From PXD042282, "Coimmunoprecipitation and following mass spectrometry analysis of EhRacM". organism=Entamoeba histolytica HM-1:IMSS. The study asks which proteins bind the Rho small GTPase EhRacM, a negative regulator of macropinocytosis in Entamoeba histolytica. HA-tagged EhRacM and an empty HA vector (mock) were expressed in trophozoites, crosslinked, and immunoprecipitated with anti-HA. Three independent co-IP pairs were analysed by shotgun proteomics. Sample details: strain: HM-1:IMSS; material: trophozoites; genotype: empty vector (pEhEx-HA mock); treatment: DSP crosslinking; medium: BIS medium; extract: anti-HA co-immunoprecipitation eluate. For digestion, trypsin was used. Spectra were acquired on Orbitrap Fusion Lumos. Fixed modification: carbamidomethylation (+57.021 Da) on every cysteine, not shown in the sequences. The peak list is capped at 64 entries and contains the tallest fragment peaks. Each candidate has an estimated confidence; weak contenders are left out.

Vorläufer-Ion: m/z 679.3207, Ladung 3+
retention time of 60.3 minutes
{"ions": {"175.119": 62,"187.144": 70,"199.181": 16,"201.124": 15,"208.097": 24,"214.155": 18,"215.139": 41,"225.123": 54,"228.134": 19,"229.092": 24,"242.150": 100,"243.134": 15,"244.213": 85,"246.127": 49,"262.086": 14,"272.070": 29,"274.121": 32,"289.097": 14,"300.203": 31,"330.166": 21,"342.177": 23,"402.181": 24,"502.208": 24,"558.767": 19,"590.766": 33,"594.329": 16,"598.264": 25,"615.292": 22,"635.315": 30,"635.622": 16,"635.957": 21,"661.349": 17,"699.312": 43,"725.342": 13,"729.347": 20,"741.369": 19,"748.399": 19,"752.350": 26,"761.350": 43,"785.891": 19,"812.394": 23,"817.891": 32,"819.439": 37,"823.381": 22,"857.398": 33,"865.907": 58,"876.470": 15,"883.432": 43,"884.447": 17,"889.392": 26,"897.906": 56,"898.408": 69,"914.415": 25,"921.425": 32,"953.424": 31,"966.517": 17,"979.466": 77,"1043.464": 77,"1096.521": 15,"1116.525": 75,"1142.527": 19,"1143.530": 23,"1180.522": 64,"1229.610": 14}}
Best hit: IQCINNLHCALTFM[+15.9949]ER, probability 0.99
Matched intensity: 61%; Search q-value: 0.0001; From protein: Cortexillin II, putative (EHI_103430, C4LVI7)
Fragment annotation:
175.119,y1
214.155,a2
225.123,b2-NH3
242.150,b2
342.177,int INN
402.181,b3
502.208,int CINN
558.767,y9-CH4SO²⁺
590.766,y9²⁺
598.264,y4
635.315,y5-CH4SO
699.312,y5
725.342,b6-H2O
729.347,y12-CH4SO²⁺
748.399,y6-CH4SO
752.350,y12-H2O²⁺
761.350,y12²⁺
785.891,y13-CH4SO²⁺
812.394,y6
817.891,y13²⁺
819.439,y7-CH4SO
865.907,y14-CH4SO²⁺
883.432,y7
889.392,y14-NH3²⁺
897.906,y14²⁺
898.408,y14²⁺+i
953.424,y15-NH3²⁺
979.466,y8-CH4SO
1043.464,y8
1116.525,y9-CH4SO
1180.522,y9
1229.610,y10-CH4SO